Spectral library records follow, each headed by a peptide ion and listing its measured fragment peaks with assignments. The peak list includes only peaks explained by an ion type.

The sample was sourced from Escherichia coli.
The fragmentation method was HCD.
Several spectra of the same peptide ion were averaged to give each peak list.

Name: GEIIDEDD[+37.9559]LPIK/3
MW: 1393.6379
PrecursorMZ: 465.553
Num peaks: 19
101.108 11 Imm-K
102.055 55 Imm-E
129.102 100 y1-H2O
130.086 92 y1-NH3
147.113 100 y1
159.077 67 a2
187.072 32 b2
260.199 18 y2
357.249 38 y3
425.188 11 y7-H2O++
470.336 11 y4
483.198 12 y8-NH3++
548.259 17 y9++
606.297 15 y5-NH3
623.311 10 y5
849.382 10 y7-H2O
925.309 25 b8
964.395 20 y8-H2O
982.395 20 y8
How sure: firm

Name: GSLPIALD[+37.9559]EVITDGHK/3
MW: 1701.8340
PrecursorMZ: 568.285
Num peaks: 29
102.055 19 Imm-E
110.071 100 Imm-H
117.066 6 a2
129.102 47 y1-H2O
130.086 35 y1-NH3
145.061 11 b2
147.113 39 y1
240.135 11 b3-H2O
266.163 9 y2-H2O
282.182 15 internal-PIA
284.172 15 y2
341.193 23 y3
411.164 10 internal-TDGH
456.220 11 y4
539.260 9 y5-H2O
548.244 6 internal-PIALD[+37.9559]
557.269 29 y5
609.283 10 y11-H2O++
618.287 8 y11++
652.340 6 y6-H2O
665.819 8 y12-H2O++
670.351 13 y6
674.825 9 y12++
714.354 12 y13-H2O++
723.355 10 y13++
769.427 6 y7
805.378 18 b8
934.431 7 b9
1033.503 8 b10
How sure: firm

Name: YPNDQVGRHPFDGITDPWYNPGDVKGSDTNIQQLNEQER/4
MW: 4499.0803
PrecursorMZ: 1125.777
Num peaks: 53
101.071 22 Imm-Q
110.071 21 Imm-H
120.081 16 Imm-F
136.075 100 Imm-Y
143.118 11 internal-GI-CO
155.081 16 internal-PG
159.091 43 Imm-W
171.113 14 internal-GI
175.119 60 y1
197.128 17 internal-IT-H2O
215.138 18 internal-IT
230.076 11 internal-ND
233.128 27 a2
256.144 41 internal-PW-CO
261.123 19 b2
270.108 68 internal-PGD
284.138 61 internal-PW
304.161 11 y2
327.129 30 internal-PND
360.155 17 internal-PFD
369.176 32 internal-PGDV
384.151 13 internal-NPGD
417.176 17 internal-PFDG
432.219 24 y3
447.202 19 internal-PWY
455.189 14 internal-PNDQ
490.193 22 b4
497.270 22 internal-PGDVK
534.255 13 b9++
675.304 50 y5
713.827 27 b12++
742.337 25 b13++
788.388 48 y6
798.880 12 b14++
880.433 17 y15++
897.911 14 b16-H2O++
898.412 20 b16-H2O++ iso1
906.917 52 b16++
916.446 47 y7
929.965 13 y16++
930.447 30 b8
1027.482 20 y8-NH3
1039.503 19 a9
1056.006 10 y19-NH3++
1064.516 27 y19++
1067.500 42 b9
1157.588 17 y9
1271.634 11 y10
1344.634 13 y23++
1372.679 22 y11
1426.648 11 b12
1631.757 33 y14
1812.823 10 b16
How sure: firm